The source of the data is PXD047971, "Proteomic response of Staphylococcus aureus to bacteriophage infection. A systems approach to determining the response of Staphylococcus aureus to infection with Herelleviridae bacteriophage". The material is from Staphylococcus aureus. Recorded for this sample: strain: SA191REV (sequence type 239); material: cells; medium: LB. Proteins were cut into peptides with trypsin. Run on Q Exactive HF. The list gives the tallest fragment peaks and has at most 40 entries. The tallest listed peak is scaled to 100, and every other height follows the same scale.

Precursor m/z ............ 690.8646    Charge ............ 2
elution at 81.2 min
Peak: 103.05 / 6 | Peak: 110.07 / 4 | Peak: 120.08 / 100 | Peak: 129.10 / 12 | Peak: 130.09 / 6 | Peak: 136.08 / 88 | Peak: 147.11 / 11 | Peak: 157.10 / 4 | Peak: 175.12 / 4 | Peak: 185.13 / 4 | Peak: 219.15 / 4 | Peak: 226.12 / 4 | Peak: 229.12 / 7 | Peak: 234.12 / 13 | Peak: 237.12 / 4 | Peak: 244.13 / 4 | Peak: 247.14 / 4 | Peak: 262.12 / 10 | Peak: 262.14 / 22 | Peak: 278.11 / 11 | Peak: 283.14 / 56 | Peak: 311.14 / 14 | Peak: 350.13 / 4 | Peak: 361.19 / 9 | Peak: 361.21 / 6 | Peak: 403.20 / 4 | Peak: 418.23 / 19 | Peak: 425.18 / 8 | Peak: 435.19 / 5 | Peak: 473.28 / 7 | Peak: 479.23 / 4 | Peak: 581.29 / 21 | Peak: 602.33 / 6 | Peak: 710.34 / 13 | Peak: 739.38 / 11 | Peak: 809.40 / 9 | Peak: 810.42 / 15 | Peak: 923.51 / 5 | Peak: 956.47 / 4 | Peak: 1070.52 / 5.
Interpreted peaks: [(810.42, "y7"), (739.38, "y6"), (361.19, "y6-H2O²⁺"), (473.28, "y4"), (602.33, "y5"), (923.51, "y8"), (110.07, "imm(H)"), (175.12, "y1")]
Sequence: GALDTLAHEIANR
Match confidence: 0.90
Formula: C58H97N19O20
Calculated monoisotopic mass: 1379.7157 Da
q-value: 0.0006
Precursor neutral mass: 1379.715 Da
Cleavage: one end was not made by the enzyme
Order taken from the database: G1-T5, I10-N12